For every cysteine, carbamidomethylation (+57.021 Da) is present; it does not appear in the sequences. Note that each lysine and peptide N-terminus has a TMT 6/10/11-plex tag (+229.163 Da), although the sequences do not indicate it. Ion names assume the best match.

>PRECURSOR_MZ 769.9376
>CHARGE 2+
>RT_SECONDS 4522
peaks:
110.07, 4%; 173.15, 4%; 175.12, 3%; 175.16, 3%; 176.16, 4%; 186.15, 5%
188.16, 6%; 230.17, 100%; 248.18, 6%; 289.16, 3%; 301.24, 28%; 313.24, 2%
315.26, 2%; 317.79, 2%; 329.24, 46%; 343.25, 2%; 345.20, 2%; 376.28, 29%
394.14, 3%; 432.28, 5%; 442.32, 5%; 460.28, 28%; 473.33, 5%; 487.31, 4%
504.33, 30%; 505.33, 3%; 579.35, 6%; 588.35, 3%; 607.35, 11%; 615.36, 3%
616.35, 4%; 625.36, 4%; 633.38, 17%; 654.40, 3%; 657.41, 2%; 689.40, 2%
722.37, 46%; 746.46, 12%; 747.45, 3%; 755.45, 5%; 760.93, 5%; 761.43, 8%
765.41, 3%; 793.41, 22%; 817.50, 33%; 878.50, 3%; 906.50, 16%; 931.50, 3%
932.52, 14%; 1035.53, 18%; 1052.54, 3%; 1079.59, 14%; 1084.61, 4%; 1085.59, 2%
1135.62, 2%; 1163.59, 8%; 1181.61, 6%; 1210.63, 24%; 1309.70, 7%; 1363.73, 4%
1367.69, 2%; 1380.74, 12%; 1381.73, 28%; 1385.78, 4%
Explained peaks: y1 (376.28); y2 (504.33); y3 (633.38); y4 (746.46); y5 (817.50); y6 (932.52); y7 (1079.59); y8 (1210.63); b1 (329.24); b2 (460.28); b3 (607.35); b4 (722.37); b5 (793.41); b6 (906.50); b7 (1035.53); b8 (1163.59); y2-NH3 (487.31); y3-H2O (615.36); y3-NH3 (616.35); a1 (301.24); a2 (432.28); a3 (579.35); a5 (765.41); a6 (878.50); p-H2O²⁺ (760.93); p-NH3²⁺ (761.43); internal MFD (394.14); whole tag (230.17)
Top hit: VMFDALEQK (0.99)
PTMs: only the fixed ones; Formula: C64[13C]8H117N13[15N]2O19S; Theoretical neutral mass: 1537.8580 Da; Matched intensity: 77%; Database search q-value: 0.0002; Measured neutral mass: 1537.861 Da; Stretches of unproven order: none

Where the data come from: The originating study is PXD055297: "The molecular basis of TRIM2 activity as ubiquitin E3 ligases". Organisms in this study: Homo sapiens and Mus musculus. Sample details: method: TMT isobaric labelling, high pH reversed-phase fractionation, nanoLC-MS/MS DDA; fraction: fraction 3. The enzyme used for digestion was trypsin. The method of fragmentation was HCD.